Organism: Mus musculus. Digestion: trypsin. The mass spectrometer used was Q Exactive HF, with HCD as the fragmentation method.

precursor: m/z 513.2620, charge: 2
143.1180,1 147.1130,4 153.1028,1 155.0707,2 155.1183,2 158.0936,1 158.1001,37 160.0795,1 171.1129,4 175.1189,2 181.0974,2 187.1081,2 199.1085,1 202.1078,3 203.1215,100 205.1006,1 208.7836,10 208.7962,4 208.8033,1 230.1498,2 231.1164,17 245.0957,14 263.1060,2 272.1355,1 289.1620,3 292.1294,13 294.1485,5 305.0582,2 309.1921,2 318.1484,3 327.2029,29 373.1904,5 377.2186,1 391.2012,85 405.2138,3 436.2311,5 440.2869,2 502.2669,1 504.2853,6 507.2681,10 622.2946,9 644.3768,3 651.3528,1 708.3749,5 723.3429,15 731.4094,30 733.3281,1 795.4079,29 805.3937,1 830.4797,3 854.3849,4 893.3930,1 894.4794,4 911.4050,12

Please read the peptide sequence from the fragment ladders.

Precursor at m/z 513.2620 and 2+, hence neutral mass 1024.509 Da.

Reading the y ions from the C-terminus, with water plus a proton (19.018) as the start:
y1 147.1130: +128.0952 = K
y2 294.1485: +147.0355 = M(+15.99)
y3 391.2012: +97.0527 = P
y4 504.2853: +113.0841 = L/I
y5 651.3528: +147.0675 = F
y6 708.3749: +57.0221 = G
y7 795.4079: +87.0330 = S
y8 894.4794: +99.0715 = V
Step from the last y ion to MH+: 131.04 = M

b ladder, read from the N-terminal end, beginning with a proton (1.007):
b2 231.1164: +230.1091 = possibly E + T, or M + V (order not shown)
b3 318.1484: +87.0320 = S

The match is MVSGFIPM(ox)K (calculated mass 1024.509 Da). These steps cannot tell L from I.

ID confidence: 0.98
Peak annotations: a2 203.1215 | y3 391.2012 | y7-CH4SO 731.4094 | y3-CH4SO 327.2029 | y7 795.4079 | b2 231.1164 | internal-PM(ox) 245.0957 | internal-SGF 292.1294 | y4 504.2853 | y3-H2O 373.1904 | y2 294.1485 | y6 708.3749 | y1 147.1130 | y8 894.4794 | y8-CH4SO 830.4797 | y6-CH4SO 644.3768 | internal-SGFI 405.2138 | b3 318.1484 | y4-CH4SO 440.2869 | y2-CH4SO 230.1498 | internal-VS 187.1081 | y5 651.3528